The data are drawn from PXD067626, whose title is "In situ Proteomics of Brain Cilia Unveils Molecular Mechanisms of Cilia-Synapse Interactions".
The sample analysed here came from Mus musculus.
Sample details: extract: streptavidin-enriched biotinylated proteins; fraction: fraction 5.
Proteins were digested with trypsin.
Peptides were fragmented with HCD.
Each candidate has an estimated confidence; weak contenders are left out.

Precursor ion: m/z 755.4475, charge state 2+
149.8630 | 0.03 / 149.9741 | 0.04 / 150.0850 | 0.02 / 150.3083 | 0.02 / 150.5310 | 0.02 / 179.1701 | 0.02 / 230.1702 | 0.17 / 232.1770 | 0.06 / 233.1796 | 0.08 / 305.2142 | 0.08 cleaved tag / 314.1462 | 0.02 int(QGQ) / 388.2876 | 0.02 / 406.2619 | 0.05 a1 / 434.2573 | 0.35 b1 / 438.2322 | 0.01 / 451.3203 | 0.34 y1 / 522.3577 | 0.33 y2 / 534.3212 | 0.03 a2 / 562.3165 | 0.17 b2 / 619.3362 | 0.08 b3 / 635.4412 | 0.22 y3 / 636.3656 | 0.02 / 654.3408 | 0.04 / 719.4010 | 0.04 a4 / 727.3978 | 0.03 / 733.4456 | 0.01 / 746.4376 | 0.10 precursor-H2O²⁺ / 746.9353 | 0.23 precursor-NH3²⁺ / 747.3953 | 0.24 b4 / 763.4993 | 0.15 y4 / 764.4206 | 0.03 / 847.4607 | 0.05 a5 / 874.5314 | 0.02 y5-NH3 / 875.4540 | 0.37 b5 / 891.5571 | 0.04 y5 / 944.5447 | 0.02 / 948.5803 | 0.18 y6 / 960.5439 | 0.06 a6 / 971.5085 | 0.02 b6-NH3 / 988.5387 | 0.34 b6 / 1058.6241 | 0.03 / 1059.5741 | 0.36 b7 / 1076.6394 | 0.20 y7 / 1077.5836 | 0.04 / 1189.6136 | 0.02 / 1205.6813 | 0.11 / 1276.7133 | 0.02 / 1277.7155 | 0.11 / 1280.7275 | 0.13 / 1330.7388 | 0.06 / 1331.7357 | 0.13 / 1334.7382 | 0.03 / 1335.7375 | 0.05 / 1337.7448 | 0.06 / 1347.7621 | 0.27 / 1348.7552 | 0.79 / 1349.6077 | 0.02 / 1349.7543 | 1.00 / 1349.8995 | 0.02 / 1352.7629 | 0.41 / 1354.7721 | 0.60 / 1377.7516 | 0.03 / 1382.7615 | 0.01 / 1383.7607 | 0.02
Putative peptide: [TMTpro]-EQGQQLAK[TMTpro] [99%]
Molecular formula: C53[13C]14H114N14[15N]4O20
Monoisotopic mass: 1508.8808 Da
Precursor error: -0.2 ppm
Share of listed intensity explained: 47%
Bonds covered: 7 of 7
From protein: Ras-related protein Rab-15 (Rab15, Q8K386)
Location: 134-141
Species: Mus musculus
Stretches of unproven order: none